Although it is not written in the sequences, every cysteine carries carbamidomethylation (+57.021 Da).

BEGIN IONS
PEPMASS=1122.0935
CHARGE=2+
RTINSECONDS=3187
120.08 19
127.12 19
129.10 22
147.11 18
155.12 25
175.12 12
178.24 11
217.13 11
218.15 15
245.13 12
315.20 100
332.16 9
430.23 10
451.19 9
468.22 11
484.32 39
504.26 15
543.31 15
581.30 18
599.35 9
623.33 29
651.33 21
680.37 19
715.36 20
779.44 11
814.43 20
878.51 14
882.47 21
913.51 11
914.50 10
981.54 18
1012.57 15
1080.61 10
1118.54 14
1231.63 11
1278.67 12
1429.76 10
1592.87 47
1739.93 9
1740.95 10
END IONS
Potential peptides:
1) [Delta:H(2)C(2)]-KWYFPGNQAIVVVGDIDPAK (prob. 0.85)
Modifications: an acetaldehyde adduct on the N-terminus; Theoretical neutral mass: 2242.1786 Da; Precursor error: -2.8 ppm; Intensity explained: 71%; Bonds covered: 13 of 19; Measured neutral mass: 2242.172 Da
Interpreted peaks: 120.08: immonium F, 127.12: a1, 129.10: y1-18, 147.11: y1, 155.12: b1, 217.13: int. FP-28, 218.15: y2, 245.13: int. FP, 315.20: y3, 430.23: y4, 468.22: int. PGNQA, 504.26: b3, 543.31: y5, 581.30: int. PGNQAI, 623.33: a4, 651.33: b4, 715.36: y7, 814.43: y8, 913.51: y9, 1012.57: y10, 1118.54: b9, 1231.63: b10, 1429.76: b12, 1592.87: y16, 1739.93: y17

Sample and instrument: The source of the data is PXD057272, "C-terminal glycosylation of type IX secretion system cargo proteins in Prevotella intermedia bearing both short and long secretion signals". The origin of the sample is Prevotella intermedia ATCC 25611 = DSM 20706. Sample conditions: strain: ATCC 25611; medium: brain-heart infusion and tryptic soy broth with hemin, vitamin K and cysteine; time: 24 h growth. Digestion protease: trypsin. Data acquired on Orbitrap Fusion Lumos.